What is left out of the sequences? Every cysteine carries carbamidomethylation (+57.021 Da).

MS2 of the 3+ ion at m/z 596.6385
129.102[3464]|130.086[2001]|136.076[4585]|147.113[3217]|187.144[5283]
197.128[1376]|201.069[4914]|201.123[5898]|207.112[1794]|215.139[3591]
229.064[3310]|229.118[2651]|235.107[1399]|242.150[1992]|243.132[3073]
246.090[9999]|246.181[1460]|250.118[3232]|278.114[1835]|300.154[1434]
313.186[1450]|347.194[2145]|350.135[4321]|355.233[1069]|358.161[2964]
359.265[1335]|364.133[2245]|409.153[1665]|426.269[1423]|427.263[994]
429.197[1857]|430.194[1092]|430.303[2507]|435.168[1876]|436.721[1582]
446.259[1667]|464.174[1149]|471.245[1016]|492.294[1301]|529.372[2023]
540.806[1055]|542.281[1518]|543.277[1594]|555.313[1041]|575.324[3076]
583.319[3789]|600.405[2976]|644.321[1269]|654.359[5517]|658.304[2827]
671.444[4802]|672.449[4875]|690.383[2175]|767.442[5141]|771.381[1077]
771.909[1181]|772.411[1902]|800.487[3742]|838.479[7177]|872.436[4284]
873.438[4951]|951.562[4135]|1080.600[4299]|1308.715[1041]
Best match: MNYADIELAIAHVAEK
Assignment confidence: high
Modifications: none
Monoisotopic mass: 1786.8924 Da
Mass error: +0.7 ppm
Bond coverage: 12 of 15
Taxon: Psylliodes chrysocephalus
Precursor neutral mass: 1786.894 Da
Order not fixed by the main ion series: M1-N2, D5-I6, A14-E15
Identified fragments:
129.10  y1-H2O
130.09  y1-NH3
136.08  immonium Y
147.11  y1
229.06  b2-NH3
246.09  b2
300.15  internal ADI
347.19  y3
350.14  internal YAD
358.16  internal DIE
409.15  b3
429.20  internal ADIE
446.26  y4
464.17  internal NYAD
471.25  internal DIEL
540.81  y10++
583.32  y5
654.36  y6
690.38  y13++
767.44  y7
771.91  y14++
772.41  y14++ isotope
838.48  y8
951.56  y9
1080.60  y10
1308.72  y12

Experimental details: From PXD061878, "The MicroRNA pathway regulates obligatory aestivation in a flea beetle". Biological source: Psylliodes chrysocephalus. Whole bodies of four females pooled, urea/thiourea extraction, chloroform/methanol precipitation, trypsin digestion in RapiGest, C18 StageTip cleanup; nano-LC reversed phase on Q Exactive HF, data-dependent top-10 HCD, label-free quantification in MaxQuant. Experimental condition: material: whole body, adult females (pool of 4). The proteins underwent trypsin digestion. Fragmented using HCD.